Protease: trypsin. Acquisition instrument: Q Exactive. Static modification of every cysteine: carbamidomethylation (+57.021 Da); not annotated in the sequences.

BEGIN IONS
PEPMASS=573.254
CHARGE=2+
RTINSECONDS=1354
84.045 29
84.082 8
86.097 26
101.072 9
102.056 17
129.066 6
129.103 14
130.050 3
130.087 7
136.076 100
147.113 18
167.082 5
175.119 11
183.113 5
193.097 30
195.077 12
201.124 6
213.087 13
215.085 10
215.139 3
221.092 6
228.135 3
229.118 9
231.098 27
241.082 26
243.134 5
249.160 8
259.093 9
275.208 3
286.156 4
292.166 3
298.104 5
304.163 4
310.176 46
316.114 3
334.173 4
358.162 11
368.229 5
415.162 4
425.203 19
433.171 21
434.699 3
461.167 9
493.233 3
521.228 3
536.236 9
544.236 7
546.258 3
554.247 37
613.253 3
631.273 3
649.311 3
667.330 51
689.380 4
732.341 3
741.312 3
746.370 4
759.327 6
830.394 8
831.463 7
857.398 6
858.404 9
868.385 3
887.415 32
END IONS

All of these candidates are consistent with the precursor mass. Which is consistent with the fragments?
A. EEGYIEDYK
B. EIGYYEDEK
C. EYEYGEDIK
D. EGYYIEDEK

Option: A; peptide: EEGYIEDYK. Matches among the b and y ions: 9 for A, 2 for B, 1 for C and 1 for D.

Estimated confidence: very strong, 99%
Ions assigned: 84.045 = imm(E-H2O); 84.082 = imm(K-NH3); 86.097 = imm(L/I); 102.056 = a1; 129.103 = y1-H2O; 130.087 = y1-NH3; 136.076 = imm(Y); 147.113 = y1; 193.097 = internal GY-CO; 215.139 = internal IE-CO; 221.092 = internal GY; 231.098 = a2; 241.082 = b2-H2O; 243.134 = internal IE; 259.093 = b2; 292.166 = y2-H2O; 298.104 = b3-H2O; 310.176 = y2; 316.114 = b3; 334.173 = internal GYI; 358.162 = internal IED; 425.203 = y3; 461.167 = b4-H2O; 521.228 = internal YIED; 536.236 = y4-H2O; 554.247 = y4; 667.330 = y5; 830.394 = y6; 887.415 = y7